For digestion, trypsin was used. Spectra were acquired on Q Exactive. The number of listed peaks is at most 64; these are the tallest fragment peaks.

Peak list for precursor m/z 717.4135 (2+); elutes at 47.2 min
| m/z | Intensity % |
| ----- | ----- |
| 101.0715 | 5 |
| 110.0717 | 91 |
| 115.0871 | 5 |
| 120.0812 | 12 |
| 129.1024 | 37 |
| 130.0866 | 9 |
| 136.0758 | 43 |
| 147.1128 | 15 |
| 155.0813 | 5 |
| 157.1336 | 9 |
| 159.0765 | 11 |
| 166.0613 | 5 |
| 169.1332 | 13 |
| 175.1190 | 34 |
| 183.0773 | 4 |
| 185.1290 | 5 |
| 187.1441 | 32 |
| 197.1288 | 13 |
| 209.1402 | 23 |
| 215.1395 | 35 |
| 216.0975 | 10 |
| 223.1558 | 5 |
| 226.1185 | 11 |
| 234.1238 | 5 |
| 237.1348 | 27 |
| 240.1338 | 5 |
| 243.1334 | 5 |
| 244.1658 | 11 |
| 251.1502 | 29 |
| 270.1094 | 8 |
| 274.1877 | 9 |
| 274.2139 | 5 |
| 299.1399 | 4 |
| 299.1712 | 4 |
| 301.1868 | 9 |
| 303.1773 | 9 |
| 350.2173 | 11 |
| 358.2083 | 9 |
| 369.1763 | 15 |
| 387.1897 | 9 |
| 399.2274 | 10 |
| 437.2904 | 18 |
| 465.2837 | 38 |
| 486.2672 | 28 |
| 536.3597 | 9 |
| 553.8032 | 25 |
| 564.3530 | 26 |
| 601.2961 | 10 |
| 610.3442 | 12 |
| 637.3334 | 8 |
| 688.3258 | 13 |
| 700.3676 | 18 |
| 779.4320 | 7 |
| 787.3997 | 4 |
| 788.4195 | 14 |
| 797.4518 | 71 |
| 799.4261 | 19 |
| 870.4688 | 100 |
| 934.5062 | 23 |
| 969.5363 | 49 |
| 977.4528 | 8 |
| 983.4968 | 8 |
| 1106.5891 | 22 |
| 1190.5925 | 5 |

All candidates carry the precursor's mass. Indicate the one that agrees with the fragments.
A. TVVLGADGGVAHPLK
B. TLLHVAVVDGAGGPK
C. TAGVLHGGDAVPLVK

Best fit: B

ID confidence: fairly high, 90%
Marked peaks:
mz,ion
147.1128,y1
244.1658,y2
301.1868,y3
358.2083,y4
486.2672,y6
601.2961,y7
700.3676,y8
799.4261,y9
870.4688,y10
969.5363,y11
1106.5891,y12
553.8032,y12 2+
610.3442,y13 2+
215.1395,b2
465.2837,b4
564.3530,b5
129.1024,y1-H2O
130.0866,y1-NH3
197.1288,b2-H2O
187.1441,a2
437.2904,a4
536.3597,a5
155.0813,internal-GP
209.1402,internal-HV-CO
223.1558,internal-LH-CO
237.1348,internal-HV
251.1502,internal-LH
350.2173,internal-LHV
110.0717,Imm-H